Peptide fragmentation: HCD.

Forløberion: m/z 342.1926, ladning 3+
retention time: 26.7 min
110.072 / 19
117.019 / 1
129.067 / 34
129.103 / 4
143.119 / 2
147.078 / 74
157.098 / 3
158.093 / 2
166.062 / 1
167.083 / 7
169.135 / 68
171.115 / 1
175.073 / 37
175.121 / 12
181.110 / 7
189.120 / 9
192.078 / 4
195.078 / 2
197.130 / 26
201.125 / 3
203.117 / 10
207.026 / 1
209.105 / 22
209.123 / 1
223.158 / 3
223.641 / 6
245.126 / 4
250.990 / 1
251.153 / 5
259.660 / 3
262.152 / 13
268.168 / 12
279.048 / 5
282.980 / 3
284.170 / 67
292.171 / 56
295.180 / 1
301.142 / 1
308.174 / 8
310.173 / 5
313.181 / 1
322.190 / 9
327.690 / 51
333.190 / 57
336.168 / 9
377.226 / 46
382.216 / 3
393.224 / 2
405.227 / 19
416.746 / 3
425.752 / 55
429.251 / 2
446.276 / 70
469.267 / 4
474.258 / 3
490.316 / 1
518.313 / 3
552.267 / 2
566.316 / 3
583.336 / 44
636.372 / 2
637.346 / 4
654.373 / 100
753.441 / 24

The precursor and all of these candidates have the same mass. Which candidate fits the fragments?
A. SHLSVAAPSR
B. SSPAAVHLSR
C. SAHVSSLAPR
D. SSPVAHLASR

D.

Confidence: firm
Identified fragments:
y6 654.373
a2 147.078
y4 446.276
int(PV-CO) 169.135
y8 3+ 284.170
y3 333.190
y5 2+ 292.171
y8 2+ 425.752
y6 2+ 327.690
y7 2+ 377.226
y5 583.336
b2 175.073
int(PV) 197.130
y7 753.441
int(AH) 209.105
int(PVAH) 405.227
imm(H) 110.072
y2 262.152
y1 175.121
int(PVA) 268.168
int(AHL) 322.190
int(VAH) 308.174
int(AH-CO) 181.110
y4 2+ 223.641
int(HL) 251.153
y6-NH3 637.346
y9 2+ 469.267
y2-NH3 245.126
int(PVAHL) 518.313
y8-H2O 2+ 416.746
int(HL-CO) 223.158
int(VA-CO) 143.119
y1-NH3 158.093
int(AHLA) 393.224
y4-NH3 429.251
int(VA) 171.115
y9 3+ 313.181